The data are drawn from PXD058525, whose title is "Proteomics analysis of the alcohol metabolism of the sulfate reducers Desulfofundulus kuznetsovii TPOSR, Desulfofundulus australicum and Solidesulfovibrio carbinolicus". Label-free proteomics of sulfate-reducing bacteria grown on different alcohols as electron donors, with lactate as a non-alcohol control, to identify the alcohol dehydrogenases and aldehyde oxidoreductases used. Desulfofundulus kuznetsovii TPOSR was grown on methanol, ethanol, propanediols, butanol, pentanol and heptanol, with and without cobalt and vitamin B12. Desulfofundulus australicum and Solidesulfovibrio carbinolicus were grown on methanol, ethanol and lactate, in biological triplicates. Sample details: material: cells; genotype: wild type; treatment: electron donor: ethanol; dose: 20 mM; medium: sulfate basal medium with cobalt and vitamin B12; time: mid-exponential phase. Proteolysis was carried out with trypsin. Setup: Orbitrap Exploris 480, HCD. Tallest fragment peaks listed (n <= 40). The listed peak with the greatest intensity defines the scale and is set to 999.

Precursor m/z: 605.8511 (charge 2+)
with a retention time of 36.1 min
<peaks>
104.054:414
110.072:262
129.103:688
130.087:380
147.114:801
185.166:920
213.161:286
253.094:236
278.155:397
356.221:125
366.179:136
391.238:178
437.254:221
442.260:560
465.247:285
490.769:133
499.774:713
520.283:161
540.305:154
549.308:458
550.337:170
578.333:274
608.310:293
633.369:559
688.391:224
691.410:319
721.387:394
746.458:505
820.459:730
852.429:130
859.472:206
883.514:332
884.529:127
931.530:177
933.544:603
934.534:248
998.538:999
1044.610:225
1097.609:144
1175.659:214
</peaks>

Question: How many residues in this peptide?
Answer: It has 10 residues.

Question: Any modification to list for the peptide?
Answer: No, there is none to report.

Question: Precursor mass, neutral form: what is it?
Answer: It comes to 1209.688 Da, via (m/z − 1.00728) × 2.

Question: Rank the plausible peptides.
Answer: LVDHLLELMK (confidence 99%)

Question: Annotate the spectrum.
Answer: 104.05 (immonium M), 110.07 (immonium H), 129.10 (y1-18), 130.09 (y1-17), 147.11 (y1), 185.17 (a2), 213.16 (b2), 253.09 (internal-DH), 278.16 (y2), 356.22 (internal-LLE), 366.18 (internal-DHL), 391.24 (y3), 437.25 (a4), 442.26 (y7^2), 465.25 (b4), 490.77 (y8-18^2), 499.77 (y8^2), 520.28 (y4), 540.31 (y9-18^2), 549.31 (y9^2), 550.34 (a5), 578.33 (b5), 633.37 (y5), 691.41 (b6), 746.46 (y6), 820.46 (b7), 883.51 (y7), 933.54 (b8), 998.54 (y8), 1097.61 (y9)

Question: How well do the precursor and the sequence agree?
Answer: Computed m/z 605.8468, giving +7.0 ppm error.

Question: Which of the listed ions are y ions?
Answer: y1, y2, y3, y4, y5, y6, y7, y8 and y9.